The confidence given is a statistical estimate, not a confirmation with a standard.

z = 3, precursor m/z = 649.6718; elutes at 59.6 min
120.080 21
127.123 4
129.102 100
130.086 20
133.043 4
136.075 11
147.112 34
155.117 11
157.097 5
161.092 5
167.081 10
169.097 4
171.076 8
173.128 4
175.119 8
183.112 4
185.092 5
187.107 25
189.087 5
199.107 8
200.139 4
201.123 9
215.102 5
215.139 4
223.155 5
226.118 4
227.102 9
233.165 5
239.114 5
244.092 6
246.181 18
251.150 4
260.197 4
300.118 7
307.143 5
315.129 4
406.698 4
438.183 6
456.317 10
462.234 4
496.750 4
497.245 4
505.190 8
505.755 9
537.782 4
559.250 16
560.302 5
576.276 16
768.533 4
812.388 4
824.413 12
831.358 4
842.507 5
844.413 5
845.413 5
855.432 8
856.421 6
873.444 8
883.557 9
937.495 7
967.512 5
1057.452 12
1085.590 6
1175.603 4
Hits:
1. (+26)-KGSYNPVTHIYTAQDVK, probability 80%
Ions assigned: 127.123 -> a1 | 129.102 -> y1-H2O | 130.086 -> y1-NH3 | 136.075 -> imm(Y) | 147.112 -> y1 | 155.117 -> b1 | 246.181 -> y2 | 315.129 -> internal AQD | 462.234 -> b4 | 496.750 -> b9-H2O++ | 497.245 -> b9-NH3++ | 505.755 -> b9++ | 537.782 -> y9++ | 559.250 -> b5-NH3 | 560.302 -> y5 | 576.276 -> b5 | 824.413 -> y7 | 855.432 -> b8-H2O | 856.421 -> b8-NH3 | 873.444 -> b8 | 937.495 -> y8 | 1175.603 -> y10

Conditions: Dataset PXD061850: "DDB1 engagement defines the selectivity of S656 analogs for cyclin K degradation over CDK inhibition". The sample originates from Homo sapiens. Conditions of this sample: strain: OCI-AML5; material: cells. The sample was digested using trypsin. Instrument and fragmentation method: Q Exactive HF, HCD.